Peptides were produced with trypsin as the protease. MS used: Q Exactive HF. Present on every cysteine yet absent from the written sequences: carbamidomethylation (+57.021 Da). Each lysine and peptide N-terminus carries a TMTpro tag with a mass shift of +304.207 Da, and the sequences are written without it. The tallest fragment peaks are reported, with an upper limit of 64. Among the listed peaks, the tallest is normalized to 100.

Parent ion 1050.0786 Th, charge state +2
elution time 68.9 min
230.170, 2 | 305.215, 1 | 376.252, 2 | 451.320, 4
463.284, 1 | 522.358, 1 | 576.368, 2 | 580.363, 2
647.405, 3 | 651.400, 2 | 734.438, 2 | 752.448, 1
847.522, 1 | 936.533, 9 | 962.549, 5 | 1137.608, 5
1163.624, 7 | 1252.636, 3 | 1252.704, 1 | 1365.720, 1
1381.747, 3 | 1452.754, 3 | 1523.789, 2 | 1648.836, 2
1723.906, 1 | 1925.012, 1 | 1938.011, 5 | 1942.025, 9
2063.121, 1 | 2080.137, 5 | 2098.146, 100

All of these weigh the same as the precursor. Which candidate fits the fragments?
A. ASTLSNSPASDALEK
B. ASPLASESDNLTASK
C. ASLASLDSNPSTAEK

C, which is ASLASLDSNPSTAEK.

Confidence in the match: 99%
Peaks accounted for: intact tag at 305.215, b1 at 376.252, y1 at 451.320, b2 at 463.284, b3 at 576.368, y2 at 580.363, b4 at 647.405, y3 at 651.400, b5 at 734.438, y4 at 752.448, b6 at 847.522, y6 at 936.533, b7 at 962.549, y8 at 1137.608, b9 at 1163.624, y9 at 1252.636, y10 at 1365.720, y11 at 1452.754, y12 at 1523.789, b14 at 1648.836, y14 at 1723.906